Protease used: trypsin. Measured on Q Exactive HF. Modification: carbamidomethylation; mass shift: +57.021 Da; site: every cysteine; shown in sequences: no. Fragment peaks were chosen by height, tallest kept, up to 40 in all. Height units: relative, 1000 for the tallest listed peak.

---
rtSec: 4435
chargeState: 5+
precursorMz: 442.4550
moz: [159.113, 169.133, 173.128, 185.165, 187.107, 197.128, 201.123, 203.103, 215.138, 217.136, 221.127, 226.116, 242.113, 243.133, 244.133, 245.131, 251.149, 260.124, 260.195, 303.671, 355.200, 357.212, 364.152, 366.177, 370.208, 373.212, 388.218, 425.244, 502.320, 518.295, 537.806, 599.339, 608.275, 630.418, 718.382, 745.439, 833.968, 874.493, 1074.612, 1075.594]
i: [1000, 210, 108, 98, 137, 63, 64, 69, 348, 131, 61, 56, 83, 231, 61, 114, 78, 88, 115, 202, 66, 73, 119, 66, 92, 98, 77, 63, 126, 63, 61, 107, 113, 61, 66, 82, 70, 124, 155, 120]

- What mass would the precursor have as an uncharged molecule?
  2207.239 Da; that is (m/z − 1.00728) times 5.

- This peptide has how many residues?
  Number of residues: 19.

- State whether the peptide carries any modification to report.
  No, there is none to report.

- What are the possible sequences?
  SVLEIKDLHVSIEDKEILK
Confidence: 99%

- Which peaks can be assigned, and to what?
  260.195 -> y2+, 502.320 -> y4+, 630.418 -> y5+, 745.439 -> y6+, 874.493 -> y7+, 1074.612 -> y9+, 537.806 -> y9++, 833.968 -> y14++, 187.107 -> b2+, 518.295 -> b9++, 159.113 -> a2+, 357.212 -> IKD internal, 366.177 -> DLH internal